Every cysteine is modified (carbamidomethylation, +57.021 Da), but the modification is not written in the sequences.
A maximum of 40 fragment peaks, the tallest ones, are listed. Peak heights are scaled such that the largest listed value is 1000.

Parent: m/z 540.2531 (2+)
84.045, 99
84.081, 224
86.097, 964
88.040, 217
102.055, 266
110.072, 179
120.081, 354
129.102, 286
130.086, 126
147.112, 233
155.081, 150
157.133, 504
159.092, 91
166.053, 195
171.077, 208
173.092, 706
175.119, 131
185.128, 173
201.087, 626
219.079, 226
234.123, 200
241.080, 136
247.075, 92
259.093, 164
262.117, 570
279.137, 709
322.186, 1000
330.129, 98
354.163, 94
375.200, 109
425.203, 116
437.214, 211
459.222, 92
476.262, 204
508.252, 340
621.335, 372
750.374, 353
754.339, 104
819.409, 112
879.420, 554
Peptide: AEEELADFR (99%)
PTMs: none | Monoisotopic mass: 1078.4931 Da | Protein's organism: Sordaria macrospora | Measured neutral mass: 1078.492 Da
Peak identities: 84.045 immonium E-H2O, 86.097 immonium L/I, 88.040 immonium D, 102.055 immonium E, 120.081 immonium F, 157.133 internal LA-CO, 173.092 a2, 175.119 y1, 185.128 internal LA, 201.087 b2, 241.080 internal EE-H2O, 259.093 internal EE, 322.186 y2, 330.129 b3, 437.214 y3, 508.252 y4, 621.335 y5, 750.374 y6, 879.420 y7

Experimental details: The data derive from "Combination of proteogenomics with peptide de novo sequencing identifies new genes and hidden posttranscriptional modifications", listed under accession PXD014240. The sample was taken from Sordaria macrospora. Recorded for this sample: strain: R19027 (wild type); genotype: wild type; genome: PRJNA391581; material: mycelium; time: 7 days; medium: BMM liquid medium; method: trypsin digestion, pH 8. Enzymatic digestion was performed using trypsin.